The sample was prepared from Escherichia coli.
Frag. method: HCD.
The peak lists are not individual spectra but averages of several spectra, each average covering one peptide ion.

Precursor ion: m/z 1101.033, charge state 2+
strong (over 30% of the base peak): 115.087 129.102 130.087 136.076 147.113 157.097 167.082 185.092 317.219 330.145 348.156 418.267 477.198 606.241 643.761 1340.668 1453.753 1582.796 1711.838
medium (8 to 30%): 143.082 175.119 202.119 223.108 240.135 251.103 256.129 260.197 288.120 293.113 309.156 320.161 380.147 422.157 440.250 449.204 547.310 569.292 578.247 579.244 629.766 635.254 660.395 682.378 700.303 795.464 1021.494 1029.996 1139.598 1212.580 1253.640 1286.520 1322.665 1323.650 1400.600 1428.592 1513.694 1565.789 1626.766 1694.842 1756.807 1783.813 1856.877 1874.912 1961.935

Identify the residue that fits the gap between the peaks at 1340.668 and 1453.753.
Gap of 113.085 observed, consistent with residue mass 113.084 for leucine or isoleucine (L/I).

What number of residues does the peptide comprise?
It has 20 residues.

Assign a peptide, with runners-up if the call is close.
AAPSYEELSNSQELLETGIK, carrying a sodium ion in place of a proton (+21.982 Da) at an undetermined site
Estimated probability: 0.99

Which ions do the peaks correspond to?
y1 +K at 147.11; y2 +I at 260.20; y3 +G at 317.22; y4 +T at 418.27; y5 +E at 547.31; y6 +L at 660.40; y10 at 1139.60; y11 +N at 1253.64; y12 +S at 1340.67; y13 +L at 1453.75; y14 +E at 1582.80; y15 +E at 1711.84; y16 +Y at 1874.91; y17 +S at 1961.94; y18++ +P at 1030.00; b2 +AA at 143.08; b3 +P at 240.14; b13 at 1428.59; b16 +LLE at 1783.81; y1-H2O at 129.10; y1-NH3 at 130.09; y12-H2O at 1322.67; y12-NH3 at 1323.65; y16-H2O at 1856.88; b4-H2O at 309.16; a2 at 115.09; a13 at 1400.60; int. PS-CO at 157.10; int. PS-H2O at 167.08; int. PS at 185.09; int. SY-CO at 223.11; int. SY at 251.10; int. APS at 256.13; int. ETG at 288.12; int. YE at 293.11; int. NSQ at 330.15; int. PSY at 348.16; int. SYE at 380.15; int. YEE at 422.16; int. PSYE at 477.20; int. PSYEE at 606.24; Imm-Y at 136.08

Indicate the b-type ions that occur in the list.
b2, b3, b13 and b16.

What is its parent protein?
ATP synthase subunit beta (atpD, P0ABB4), residues 113 to 132.